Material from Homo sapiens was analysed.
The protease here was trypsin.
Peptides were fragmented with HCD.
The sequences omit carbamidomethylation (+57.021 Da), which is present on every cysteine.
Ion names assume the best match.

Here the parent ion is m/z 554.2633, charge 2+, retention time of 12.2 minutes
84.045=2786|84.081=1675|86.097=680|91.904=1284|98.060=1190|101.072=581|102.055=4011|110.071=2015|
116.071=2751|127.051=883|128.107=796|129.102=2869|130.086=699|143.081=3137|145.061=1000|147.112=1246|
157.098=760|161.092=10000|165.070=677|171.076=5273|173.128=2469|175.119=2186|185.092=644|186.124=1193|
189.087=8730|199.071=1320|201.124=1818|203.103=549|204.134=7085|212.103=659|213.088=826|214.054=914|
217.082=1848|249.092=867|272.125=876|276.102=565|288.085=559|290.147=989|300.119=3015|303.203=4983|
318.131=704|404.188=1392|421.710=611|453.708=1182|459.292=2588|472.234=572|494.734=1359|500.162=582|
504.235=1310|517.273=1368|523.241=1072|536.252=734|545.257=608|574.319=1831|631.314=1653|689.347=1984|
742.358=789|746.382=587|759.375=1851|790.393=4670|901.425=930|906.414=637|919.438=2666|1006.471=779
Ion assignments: 84.045 = E-H2O immonium | 84.081 = K-NH3 immonium | 102.055 = E immonium | 129.102 = y1-H2O | 130.086 = y1-NH3 | 147.112 = y1 | 157.098 = GV internal | 161.092 = a2 | 171.076 = b2-H2O | 186.124 = y2-H2O | 189.087 = b2 | 199.071 = SE-H2O internal | 204.134 = y2 | 217.082 = SE internal | 272.125 = DGV internal | 288.085 = DDG internal | 300.119 = b3-H2O | 303.203 = y3 | 318.131 = b3 | 459.292 = y5 | 494.734 = y10-H2O 2+ | 545.257 = precursor-H2O 2+ | 574.319 = y6 | 689.347 = y7 | 790.393 = y8 | 901.425 = y9-H2O | 919.438 = y9 | 1006.471 = y10
Candidate peptides:
#1 TSETDDGVVGK (confidence 99%)
Mods: none
Error: +2.6 ppm
Explained intensity: 65%
Order not fixed by the main ion series: G7-V8